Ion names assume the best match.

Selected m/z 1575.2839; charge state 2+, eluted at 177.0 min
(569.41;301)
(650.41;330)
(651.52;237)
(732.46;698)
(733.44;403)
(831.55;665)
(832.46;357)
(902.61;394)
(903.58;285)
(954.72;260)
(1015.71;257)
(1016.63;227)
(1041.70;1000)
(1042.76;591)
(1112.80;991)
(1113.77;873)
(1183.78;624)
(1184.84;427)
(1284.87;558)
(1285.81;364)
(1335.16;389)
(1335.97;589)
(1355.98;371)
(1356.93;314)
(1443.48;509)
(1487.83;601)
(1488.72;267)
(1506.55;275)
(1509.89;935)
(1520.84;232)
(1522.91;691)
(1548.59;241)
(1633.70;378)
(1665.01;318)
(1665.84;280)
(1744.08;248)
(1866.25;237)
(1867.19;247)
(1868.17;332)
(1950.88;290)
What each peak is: 569.41 b2, 732.46 b3, 733.44 b3 M+1, 831.55 b4, 832.46 b4 M+1, 902.61 b5, 903.58 b5 M+1, 954.72 y6, 1015.71 b6, 1041.70 y7, 1042.76 y7 M+1, 1112.80 y8, 1113.77 y8 M+1, 1183.78 y9, 1184.84 y9 M+1, 1284.87 y10, 1285.81 y10 M+1, 1355.98 y11, 1356.93 y11 M+1, 1744.08 y14
Leading candidate: [+304.2071]-LC[+47.9847]YVALDFEQEMATAASSSSLEK[+304.2071], probable, 85%; or other, outside chance, 15%
Elemental formula: C123[13C]14H219N27[15N]4O48S2
Calculated monoisotopic mass: 3148.5441 Da
Bonds covered: 12 of 22
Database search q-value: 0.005
Observed mass: 3148.553 Da
Order not shown by the fragments: L1-C2, D7-E9, Q10-M12, S18-K23

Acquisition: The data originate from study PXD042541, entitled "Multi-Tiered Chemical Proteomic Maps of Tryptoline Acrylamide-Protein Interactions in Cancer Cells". The sample comes from Homo sapiens. Sample details: strain: Ramos; material: cells. Digestion of the proteins employed trypsin. Spectra were acquired by CID fragmentation. Fragment m/z values are accurate only to about 0.5.